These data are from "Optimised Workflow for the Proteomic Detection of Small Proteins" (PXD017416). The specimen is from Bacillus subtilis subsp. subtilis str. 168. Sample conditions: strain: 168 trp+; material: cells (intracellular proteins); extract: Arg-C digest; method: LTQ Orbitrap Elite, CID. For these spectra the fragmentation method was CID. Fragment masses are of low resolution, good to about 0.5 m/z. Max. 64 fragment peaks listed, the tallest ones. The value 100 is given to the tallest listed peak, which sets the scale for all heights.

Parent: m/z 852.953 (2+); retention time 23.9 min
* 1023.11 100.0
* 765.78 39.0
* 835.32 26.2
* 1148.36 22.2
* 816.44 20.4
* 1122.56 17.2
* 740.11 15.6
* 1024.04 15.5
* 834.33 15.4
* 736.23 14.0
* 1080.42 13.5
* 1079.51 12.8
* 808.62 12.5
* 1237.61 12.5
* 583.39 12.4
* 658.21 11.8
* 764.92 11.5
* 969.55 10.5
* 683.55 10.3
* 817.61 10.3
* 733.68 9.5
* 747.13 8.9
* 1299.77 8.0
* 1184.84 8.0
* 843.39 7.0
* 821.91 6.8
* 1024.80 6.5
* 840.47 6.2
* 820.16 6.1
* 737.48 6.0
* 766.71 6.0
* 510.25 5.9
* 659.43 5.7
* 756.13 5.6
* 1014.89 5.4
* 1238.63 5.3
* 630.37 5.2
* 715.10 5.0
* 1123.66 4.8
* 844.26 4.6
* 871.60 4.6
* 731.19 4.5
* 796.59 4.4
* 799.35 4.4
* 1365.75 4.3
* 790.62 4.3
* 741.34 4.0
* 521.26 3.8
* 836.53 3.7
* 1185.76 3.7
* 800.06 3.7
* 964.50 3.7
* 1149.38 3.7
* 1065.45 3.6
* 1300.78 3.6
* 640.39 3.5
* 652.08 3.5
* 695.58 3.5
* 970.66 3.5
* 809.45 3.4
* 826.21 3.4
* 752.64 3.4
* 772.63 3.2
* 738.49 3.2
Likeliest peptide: LLLKDGTEVSQDKTSA
Chance of being right: 99%
Bond coverage: 13 of 15; From protein: ATP-dependent Clp protease ATP-binding subunit ClpX (clpX, P50866); Measured neutral mass: 1703.891 Da
Annotated peaks: 521.26 (y5), 736.23 (y7), 835.32 (y8), 964.50 (y9), 1065.45 (y10), 1122.56 (y11), 1237.61 (y12), 1365.75 (y13), 683.55 (y13²⁺), 740.11 (y14²⁺), 796.59 (y15²⁺), 583.39 (b5), 640.39 (b6), 969.55 (b9), 1184.84 (b11), 1299.77 (b12), 764.92 (b14²⁺), 808.62 (b15²⁺), 970.66 (b9 iso1), 1123.66 (y11 iso1), 1185.76 (b11 iso1), 1238.63 (y12 iso1), 1300.78 (b12 iso1)